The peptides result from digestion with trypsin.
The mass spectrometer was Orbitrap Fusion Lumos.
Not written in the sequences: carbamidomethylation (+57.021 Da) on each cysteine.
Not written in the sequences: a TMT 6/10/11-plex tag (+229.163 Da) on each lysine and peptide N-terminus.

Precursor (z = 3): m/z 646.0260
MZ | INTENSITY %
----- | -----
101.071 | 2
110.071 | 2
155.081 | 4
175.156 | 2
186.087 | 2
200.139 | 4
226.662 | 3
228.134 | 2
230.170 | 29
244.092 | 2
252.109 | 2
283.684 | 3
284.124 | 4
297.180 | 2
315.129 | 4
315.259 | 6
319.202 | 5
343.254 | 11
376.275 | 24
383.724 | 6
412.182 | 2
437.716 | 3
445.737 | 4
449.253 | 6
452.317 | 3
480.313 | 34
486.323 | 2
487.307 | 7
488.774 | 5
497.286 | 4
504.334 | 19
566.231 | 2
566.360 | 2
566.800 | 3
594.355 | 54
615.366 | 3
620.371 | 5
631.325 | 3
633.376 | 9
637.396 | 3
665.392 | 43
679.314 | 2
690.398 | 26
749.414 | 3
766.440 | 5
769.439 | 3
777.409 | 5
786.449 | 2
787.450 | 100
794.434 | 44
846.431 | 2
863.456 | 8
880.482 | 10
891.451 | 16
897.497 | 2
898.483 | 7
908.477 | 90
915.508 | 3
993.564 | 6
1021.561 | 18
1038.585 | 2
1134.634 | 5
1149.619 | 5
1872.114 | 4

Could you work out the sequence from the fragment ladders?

Precursor: m/z 646.0260; charge: 3+; neutral mass: 1935.056 Da.

Stepping through the y ions from the C-terminus, beginning from water plus a proton (19.018):
y1 376.275: +357.257 = K(+229.16)
y2 504.334: +128.059 = Q
y3 633.376: +129.042 = E
y4 690.398: +57.022 = G
y5 787.450: +97.052 = P
y6 915.508: +128.058 = Q
Gap between the last y ion and the whole peptide (MH+): 1020.56 = a gap, left open

b ladder as read from the N-terminus, with a proton (1.007) as the base:
b1 343.254: +342.247 = L/I with the terminal +229.16
b2 480.313: +137.059 = H
b3 594.355: +114.042 = N
b4 665.392: +71.037 = A
b5 794.434: +129.042 = E
b6 908.477: +114.043 = N
b7 1021.561: +113.084 = L/I
b8 1149.619: +128.058 = Q

IHNAENIQPGEQK matches; calculated mass 1935.058 Da. Caveat: nothing in these steps tells L from I.

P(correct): 99%
Matched peaks:
mz,ion
787.450,y(5)
908.477,b(6)
594.355,b(3)
794.434,b(5)
665.392,b(4)
480.313,b(2)
230.170,tag ion
690.398,y(4)
376.275,y(1)
504.334,y(2)
1021.561,b(7)
891.451,b(6)-17
343.254,b(1)
880.482,a(6)
633.376,y(3)
898.483,y(6)-17
487.307,y(2)-17
993.564,a(7)
315.259,a(1)
449.253,y(6)-18^2
777.409,b(5)-17
766.440,a(5)
1149.619,b(8)
315.129,int. NAE
155.081,int. PG
200.139,int. NI-28
284.124,int. PGE
445.737,b(6)-18^2
769.439,y(5)-18
637.396,a(4)
452.317,a(2)
915.508,y(6)
615.366,y(3)-18
566.800,b(8)-17^2
101.071,Q immonium
186.087,int. NA
412.182,int. QPGE
566.360,a(3)
897.497,y(6)-18
252.109,int. HN
244.092,int. EN
110.071,H immonium
486.323,y(2)-18
228.134,int. NI